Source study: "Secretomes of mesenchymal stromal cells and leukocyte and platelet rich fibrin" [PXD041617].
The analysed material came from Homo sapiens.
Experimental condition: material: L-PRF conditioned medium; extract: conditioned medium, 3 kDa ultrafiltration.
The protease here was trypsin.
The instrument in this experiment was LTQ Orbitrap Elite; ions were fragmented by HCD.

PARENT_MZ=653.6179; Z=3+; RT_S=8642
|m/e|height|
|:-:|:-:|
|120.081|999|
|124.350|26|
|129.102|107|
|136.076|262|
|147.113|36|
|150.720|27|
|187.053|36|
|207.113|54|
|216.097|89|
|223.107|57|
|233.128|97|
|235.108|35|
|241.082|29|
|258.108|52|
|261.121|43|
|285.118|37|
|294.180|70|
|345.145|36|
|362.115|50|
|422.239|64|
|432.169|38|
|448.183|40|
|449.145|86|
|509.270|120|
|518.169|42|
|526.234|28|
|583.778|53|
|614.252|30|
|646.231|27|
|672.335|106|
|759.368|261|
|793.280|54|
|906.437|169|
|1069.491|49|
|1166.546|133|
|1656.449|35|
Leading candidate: C(+39.99)AFSSQEPYFSYSGAFK (prob. 0.40)
Neutral mass: 1957.832 Da
Fragment ions:
120.081	Imm-F
129.102	y1-18
136.076	Imm-Y
147.113	y1
187.053	a2
207.113	internal FS-28
216.097	internal SQ
233.128	internal PY-28
235.108	internal FS
258.108	internal QE
261.121	internal PY
294.180	y2
362.115	b3
422.239	y4
432.169	internal SSQE
449.145	b4
509.270	y5
518.169	b5-18
583.778	y10^2
646.231	b6-18
672.335	y6
759.368	y7
793.280	b7
906.437	y8
1069.491	y9
1166.546	y10